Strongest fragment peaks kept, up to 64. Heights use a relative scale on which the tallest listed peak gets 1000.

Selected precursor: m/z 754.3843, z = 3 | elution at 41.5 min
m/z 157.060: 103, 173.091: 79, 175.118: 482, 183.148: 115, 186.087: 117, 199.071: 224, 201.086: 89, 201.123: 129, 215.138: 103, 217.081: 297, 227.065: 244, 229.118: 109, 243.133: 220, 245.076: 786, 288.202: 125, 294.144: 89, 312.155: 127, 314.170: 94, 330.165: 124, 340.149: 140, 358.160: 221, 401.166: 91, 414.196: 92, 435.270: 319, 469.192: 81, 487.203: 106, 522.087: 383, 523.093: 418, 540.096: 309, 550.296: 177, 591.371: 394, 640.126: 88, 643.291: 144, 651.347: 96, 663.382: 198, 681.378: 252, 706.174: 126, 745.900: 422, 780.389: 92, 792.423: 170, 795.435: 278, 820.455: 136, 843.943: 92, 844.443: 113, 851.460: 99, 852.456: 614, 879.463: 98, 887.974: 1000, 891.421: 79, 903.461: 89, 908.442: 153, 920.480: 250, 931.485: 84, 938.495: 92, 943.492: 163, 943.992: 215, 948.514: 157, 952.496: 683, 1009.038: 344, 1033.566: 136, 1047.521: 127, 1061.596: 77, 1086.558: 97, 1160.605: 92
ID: (ac)-SDLEANVEALIQETDFLRR, 0.75
Observed mass: 2260.131 Da
Ions assigned: y1 +R = 175.12, y4 +FLR = 591.37, y11^2+ = 681.38, y12^2+ +E = 745.90, y13^2+ +V = 795.44, y14^2+ +N = 852.46, y15^2+ +A = 887.97, y16^2+ +E = 952.50, y17^2+ +L = 1009.04, b2 +(ac)-SD = 245.08, b3 +L = 358.16, b4 +E = 487.20, y8-NH3 = 1047.52, y9-NH3 = 1160.61, y14-NH3^2+ = 843.94, y15-NH3^2+ = 879.46, y16-H2O^2+ = 943.49, b2-H2O = 227.07, b3-H2O = 340.15, b4-H2O = 469.19, a2 = 217.08, a3 = 330.17, internal EA-CO = 173.09, internal AN = 186.09, internal EA = 201.09, internal DL-CO = 201.12, internal LE-CO = 215.14, internal DL = 229.12, internal LE = 243.13, internal LEA = 314.17, internal EANV = 414.20, y14-NH3^2+ isotope = 844.44, y16-H2O^2+ isotope = 943.99

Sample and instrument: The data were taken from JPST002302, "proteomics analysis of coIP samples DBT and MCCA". Source species: Mus musculus. Proteolytic enzyme: trypsin. MS instrument: Q Exactive | fragmentation: HCD.